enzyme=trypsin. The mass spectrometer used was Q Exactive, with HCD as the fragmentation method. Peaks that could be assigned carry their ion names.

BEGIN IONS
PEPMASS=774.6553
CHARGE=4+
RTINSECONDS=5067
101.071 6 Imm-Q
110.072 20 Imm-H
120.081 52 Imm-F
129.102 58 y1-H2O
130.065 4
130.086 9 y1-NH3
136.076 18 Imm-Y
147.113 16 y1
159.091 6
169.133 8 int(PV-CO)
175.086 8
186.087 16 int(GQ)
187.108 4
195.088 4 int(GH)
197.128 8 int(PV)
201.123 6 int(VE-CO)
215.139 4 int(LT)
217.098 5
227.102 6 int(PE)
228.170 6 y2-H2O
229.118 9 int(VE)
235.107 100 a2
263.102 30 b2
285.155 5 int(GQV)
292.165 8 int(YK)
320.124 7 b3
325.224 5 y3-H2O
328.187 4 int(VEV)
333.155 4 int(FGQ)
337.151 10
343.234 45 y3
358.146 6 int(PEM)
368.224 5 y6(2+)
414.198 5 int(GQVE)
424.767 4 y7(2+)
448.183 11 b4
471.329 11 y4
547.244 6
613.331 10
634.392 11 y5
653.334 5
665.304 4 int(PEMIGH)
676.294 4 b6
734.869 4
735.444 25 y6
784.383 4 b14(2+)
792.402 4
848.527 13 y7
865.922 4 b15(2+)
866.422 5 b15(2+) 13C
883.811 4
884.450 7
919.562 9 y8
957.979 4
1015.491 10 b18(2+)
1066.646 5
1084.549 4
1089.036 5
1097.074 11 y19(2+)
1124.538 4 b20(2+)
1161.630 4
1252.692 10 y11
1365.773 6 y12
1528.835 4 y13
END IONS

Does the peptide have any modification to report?
No reportable modification.

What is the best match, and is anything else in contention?
DFGQVEVKPEMIGHYLGEFALTYKPVK - 0.99

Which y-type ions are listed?
y1, y3, y4, y5, y6, y7, y8, y11, y12, y13 and y19.

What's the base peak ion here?
The peak at m/z 235.107 is the ion a2, which here means the first 2 residues (DF), charge 1+, minus CO.